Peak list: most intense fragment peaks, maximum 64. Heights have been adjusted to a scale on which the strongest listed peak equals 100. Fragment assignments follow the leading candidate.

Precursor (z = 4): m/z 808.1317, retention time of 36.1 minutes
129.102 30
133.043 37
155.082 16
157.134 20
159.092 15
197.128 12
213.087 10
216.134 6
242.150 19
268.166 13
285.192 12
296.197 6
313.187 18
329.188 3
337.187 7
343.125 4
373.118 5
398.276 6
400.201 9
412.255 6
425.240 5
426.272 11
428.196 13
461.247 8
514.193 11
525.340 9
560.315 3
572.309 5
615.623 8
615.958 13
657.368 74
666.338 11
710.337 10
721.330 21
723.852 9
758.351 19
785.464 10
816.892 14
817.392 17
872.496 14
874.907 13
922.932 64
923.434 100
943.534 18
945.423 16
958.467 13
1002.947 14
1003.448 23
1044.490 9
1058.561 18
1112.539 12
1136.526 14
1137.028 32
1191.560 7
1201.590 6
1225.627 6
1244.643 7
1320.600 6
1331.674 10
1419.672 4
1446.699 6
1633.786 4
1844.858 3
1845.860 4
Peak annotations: y4 = 461.247 | y5 +V = 560.315 | y6 +P = 657.368 | y6++ = 329.188 | y7 +K = 785.464 | y8 +S = 872.496 | y9 +A = 943.534 | y10 +D = 1058.561 | y11 +W = 1244.643 | y12 +S = 1331.674 | y12++ = 666.338 | y13 +D = 1446.699 | y13++ = 723.852 | y14++ +W = 816.892 | y16 +PD = 1844.858 | y16++ = 922.932 | y16+++ = 615.623 | y17++ +C(cam) = 1002.947 | y20++ +PGL = 1136.526 | b3 +ALG = 242.150 | b4 +A = 313.187 | b5 +L = 426.272 | b6 +V = 525.340 | b10 = 958.467 | b12 +PG = 1112.539 | b13 +L = 1225.627 | a2 = 157.134 | a4 = 285.192 | a5 = 398.276 | int. PG = 155.082 | int. PV = 197.128 | int. PD = 213.087 | int. SK = 216.134 | int. PGL = 268.166 | int. C(cam)PD = 373.118 | int. SKPV = 412.255 | int. PGLC(cam) = 428.196 | int. PDWD = 514.193 | Imm-C(cam) = 133.043 | Imm-W = 159.092 | y16+++ isotope = 615.958 | y14++ isotope = 817.392 | y16++ isotope = 923.434 | y17++ isotope = 1003.448 | y20++ isotope = 1137.028 | y16 isotope = 1845.860
What it could be: {"ALGALVDSC(cam)APGLC(cam)PDWDSWDASKPVTNAR": "99%"}
Formula: C139H213N39O46S2
Calculated mass: 3228.4968 Da
Error: +0.3 ppm
Explained intensity: 81%
Cleavages seen: 19 of 29
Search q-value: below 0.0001
Taxon: Homo sapiens
Neutral mass: 3228.498 Da
Order taken from the database: A1-G3, D7-A10, P11-G12, P15-D16, T27-R30

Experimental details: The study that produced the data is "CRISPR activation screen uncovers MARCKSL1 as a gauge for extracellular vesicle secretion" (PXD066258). Origin (species): Homo sapiens. Digestion of the proteins employed trypsin. Tandem mass spectra were obtained by HCD.